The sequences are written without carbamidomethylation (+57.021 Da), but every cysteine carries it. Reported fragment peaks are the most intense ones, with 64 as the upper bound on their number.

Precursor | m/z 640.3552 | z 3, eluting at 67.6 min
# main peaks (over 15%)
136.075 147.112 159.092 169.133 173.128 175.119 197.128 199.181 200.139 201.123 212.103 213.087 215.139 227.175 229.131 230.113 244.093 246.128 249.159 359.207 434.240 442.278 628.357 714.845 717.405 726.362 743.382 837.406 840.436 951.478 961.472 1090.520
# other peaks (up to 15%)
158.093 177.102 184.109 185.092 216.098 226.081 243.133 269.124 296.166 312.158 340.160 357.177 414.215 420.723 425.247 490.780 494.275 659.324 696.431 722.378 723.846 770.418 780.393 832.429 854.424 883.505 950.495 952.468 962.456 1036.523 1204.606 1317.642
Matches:
#1 YIHKLDLPVPDWPVAR 0.99
Chemical formula: C92H139N23O22
Monoisotopic mass: 1918.0465 Da
Backbone bonds with an ion: 9 of 15
Source protein: (S)-3-amino-2-methylpropionate transaminase (DPMN_032975, A0A9D4RIS5)
Taxon: Dreissena polymorpha
Residues whose order the peaks leave open: Y1-H3, K4-D6, P13-A15
Ions assigned:
m/z 136.075: immonium Y
m/z 158.093: y1-NH3+
m/z 159.092: immonium W
m/z 169.133: internal PV-CO
m/z 175.119: y1+
m/z 185.092: internal PD-CO
m/z 197.128: internal PV
m/z 213.087: internal PD
m/z 229.131: y2-NH3+
m/z 249.159: a2+
m/z 312.158: internal VPD
m/z 414.215: b3+
m/z 420.723: y7++
m/z 425.247: y4-NH3+
m/z 442.278: y4+
m/z 490.780: b8++
m/z 628.357: y5+
m/z 726.362: y6-NH3+
m/z 743.382: y6+
m/z 770.418: b6+
m/z 840.436: y7+
m/z 883.505: b7+
Another precursor seems to contribute: ESIIDVEGYVR (2+), giving y4+ 494.275, y6+ 722.378, y7+ 837.406, y8+ 950.495

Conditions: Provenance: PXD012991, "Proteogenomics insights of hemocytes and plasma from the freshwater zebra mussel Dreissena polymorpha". Derived from Dreissena polymorpha. Proteogenomic study of zebra mussel hemolymph combining RNA-seq-derived protein databases with shotgun proteomics to discover immune proteins in hemocytes and plasma. Four hemolymph-derived protein samples were analysed. Cleavage enzyme: trypsin. Instrument: Q Exactive.